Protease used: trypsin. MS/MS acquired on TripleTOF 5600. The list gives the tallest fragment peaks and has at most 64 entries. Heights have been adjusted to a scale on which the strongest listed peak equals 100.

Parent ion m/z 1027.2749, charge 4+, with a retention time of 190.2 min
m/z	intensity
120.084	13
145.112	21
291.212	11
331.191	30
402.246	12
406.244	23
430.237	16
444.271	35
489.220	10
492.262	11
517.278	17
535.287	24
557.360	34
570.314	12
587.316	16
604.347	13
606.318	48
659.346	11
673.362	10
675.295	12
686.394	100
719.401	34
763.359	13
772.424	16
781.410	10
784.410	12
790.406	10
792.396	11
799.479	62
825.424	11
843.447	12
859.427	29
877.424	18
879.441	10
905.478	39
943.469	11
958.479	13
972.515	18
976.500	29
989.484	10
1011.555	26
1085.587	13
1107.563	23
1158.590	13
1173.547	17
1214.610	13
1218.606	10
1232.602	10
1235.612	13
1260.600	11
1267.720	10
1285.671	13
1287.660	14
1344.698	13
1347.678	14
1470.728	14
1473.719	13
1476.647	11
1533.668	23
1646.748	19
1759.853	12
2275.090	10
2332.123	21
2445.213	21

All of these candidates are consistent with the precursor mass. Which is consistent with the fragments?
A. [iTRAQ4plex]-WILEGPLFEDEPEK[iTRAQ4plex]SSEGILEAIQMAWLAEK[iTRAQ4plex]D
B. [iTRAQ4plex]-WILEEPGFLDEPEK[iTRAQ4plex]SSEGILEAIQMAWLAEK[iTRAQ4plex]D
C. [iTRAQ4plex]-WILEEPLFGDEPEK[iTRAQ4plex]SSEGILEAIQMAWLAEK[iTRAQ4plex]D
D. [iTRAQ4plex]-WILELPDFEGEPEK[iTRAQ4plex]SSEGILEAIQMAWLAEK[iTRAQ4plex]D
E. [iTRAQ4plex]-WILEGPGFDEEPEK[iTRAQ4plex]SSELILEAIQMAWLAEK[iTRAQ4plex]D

D, sequence [iTRAQ4plex]-WILELPDFEGEPEK[iTRAQ4plex]SSEGILEAIQMAWLAEK[iTRAQ4plex]D. b and y ions that find a matching peak: 15 for A, 15 for B, 15 for C, 18 for D and 14 for E.

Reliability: 99%
Peak annotations: b4 = 686.394, b5 = 799.479, y4 = 606.318, y6 = 905.478, b2 = 444.271, b3 = 557.360, y5 = 719.401, b1 = 331.191, y7 = 976.500, b7 = 1011.555, y3 = 535.287, y8 = 1107.563, y2 = 406.244, b19 = 2445.213, b18 = 2332.123, y16-17(2+) = 972.515, y3-18 = 517.278, b9 = 1287.660, y9 = 1235.612, Imm-F = 120.084, b11 = 1473.719, b19-17(2+) = 1214.610, b10 = 1344.698, internal EK[iTRAQ4plex] = 402.246, y9-17 = 1218.606, b17 = 2275.090, internal PEK[iTRAQ4plex]SS = 673.362